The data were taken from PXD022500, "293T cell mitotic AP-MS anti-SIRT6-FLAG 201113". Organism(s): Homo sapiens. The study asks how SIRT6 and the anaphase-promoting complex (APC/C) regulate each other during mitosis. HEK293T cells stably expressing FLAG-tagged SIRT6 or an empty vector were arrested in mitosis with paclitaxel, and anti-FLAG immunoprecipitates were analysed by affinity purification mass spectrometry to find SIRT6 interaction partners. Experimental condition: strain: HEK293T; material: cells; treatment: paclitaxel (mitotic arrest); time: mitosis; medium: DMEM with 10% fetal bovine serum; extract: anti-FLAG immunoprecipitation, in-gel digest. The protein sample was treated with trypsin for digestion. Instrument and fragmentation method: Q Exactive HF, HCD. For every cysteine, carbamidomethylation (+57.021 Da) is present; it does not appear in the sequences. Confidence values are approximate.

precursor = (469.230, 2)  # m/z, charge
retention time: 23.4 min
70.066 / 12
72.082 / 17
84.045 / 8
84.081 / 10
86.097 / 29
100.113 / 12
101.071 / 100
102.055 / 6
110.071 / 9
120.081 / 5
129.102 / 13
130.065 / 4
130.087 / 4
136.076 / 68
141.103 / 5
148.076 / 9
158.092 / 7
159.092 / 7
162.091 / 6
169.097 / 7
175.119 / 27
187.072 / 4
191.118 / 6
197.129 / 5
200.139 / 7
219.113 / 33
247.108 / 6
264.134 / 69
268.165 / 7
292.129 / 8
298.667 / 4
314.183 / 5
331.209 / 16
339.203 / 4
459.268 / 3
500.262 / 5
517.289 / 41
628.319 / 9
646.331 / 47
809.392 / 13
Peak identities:
- 72.082: imm. V
- 84.045: imm. E-H2O
- 101.071: a(2)
- 102.055: imm. E
- 136.076: imm. Y
- 158.092: y(1)-NH3
- 159.092: imm. W
- 175.119: y(1)
- 264.134: a(3)
- 292.129: b(3)
- 314.183: y(3)-NH3
- 331.209: y(3)
- 500.262: y(4)-NH3
- 517.289: y(4)
- 628.319: y(5)-H2O
- 646.331: y(5)
- 809.392: y(6)
Leading candidate: GAYEWGVR
Certainty: 99%
Mods: none
Calculated mass: 936.4454 Da
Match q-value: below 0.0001
From protein: Large ribosomal subunit protein mL37 (MRPL37, Q9BZE1)
Species: Homo sapiens